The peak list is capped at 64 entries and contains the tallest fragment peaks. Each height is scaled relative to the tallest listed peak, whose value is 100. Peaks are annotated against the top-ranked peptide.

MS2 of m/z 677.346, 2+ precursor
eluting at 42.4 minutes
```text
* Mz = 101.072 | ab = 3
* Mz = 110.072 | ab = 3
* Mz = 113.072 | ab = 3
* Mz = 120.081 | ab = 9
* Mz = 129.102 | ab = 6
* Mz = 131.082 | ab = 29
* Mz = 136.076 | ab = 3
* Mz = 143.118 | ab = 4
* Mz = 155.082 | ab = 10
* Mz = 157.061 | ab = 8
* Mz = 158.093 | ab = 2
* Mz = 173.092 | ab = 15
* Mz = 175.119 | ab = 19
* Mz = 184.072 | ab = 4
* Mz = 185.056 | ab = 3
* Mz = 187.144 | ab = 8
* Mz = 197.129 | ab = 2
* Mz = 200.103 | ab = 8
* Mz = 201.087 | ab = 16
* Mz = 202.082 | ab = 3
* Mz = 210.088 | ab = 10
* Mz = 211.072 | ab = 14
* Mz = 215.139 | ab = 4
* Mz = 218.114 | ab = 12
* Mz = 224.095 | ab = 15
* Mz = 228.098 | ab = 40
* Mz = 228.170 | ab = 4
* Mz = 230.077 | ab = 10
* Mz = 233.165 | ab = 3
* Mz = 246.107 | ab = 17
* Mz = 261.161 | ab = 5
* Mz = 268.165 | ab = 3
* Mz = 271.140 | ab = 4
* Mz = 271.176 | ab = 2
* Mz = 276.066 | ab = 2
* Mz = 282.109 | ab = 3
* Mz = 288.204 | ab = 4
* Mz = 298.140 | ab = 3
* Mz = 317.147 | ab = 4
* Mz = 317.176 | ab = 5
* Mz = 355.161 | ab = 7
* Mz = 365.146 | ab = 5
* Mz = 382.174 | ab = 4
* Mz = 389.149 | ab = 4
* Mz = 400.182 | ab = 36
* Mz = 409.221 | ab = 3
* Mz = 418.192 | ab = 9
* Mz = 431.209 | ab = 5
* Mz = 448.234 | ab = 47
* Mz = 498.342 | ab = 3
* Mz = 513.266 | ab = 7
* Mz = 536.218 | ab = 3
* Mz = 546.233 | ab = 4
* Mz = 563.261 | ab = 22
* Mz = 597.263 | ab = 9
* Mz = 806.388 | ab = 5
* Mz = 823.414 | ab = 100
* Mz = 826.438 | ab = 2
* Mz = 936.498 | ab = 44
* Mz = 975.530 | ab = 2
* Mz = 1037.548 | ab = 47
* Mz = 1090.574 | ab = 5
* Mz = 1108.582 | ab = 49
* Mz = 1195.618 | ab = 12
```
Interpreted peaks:
* 175.119 = y1
* 288.204 = y2
* 448.234 = y3
* 563.261 = y4
* 823.414 = y6
* 936.498 = y7
* 1037.548 = y8
* 1108.582 = y9
* 1195.618 = y10
* 246.107 = b2
* 317.147 = b3
* 418.192 = b4
* 158.093 = y1-17
* 271.176 = y2-17
* 431.209 = y3-17
* 546.233 = y4-17
* 806.388 = y6-17
* 1090.574 = y9-18
* 228.098 = b2-18
* 400.182 = b4-18
* 513.266 = b5-18
* 131.082 = a1
* 218.114 = a2
* 155.082 = int AT-18
* 173.092 = int AT
* 187.144 = int TL-28
* 197.129 = int TL-18
* 215.139 = int TL
* 233.165 = int LF-28
* 261.161 = int LF
* 276.066 = int DC(+57.02)
* 389.149 = int IDC(+57.02)
* 536.218 = int FIDC(+57.02)
* 120.081 = Imm-F
Best hit: (+57.02)-TSATLFIDC(+57.02)IR 0.90
Molecular formula: C58H96N16O19S
Theoretical neutral mass: 1352.6758 Da
Backbone bonds with an ion: 9 of 10

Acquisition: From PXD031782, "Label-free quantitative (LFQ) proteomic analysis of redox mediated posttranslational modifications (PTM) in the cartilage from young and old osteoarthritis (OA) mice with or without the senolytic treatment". The sample was sourced from Mus musculus. The protein sample was treated with trypsin for digestion. The instrument was Q Exactive HF.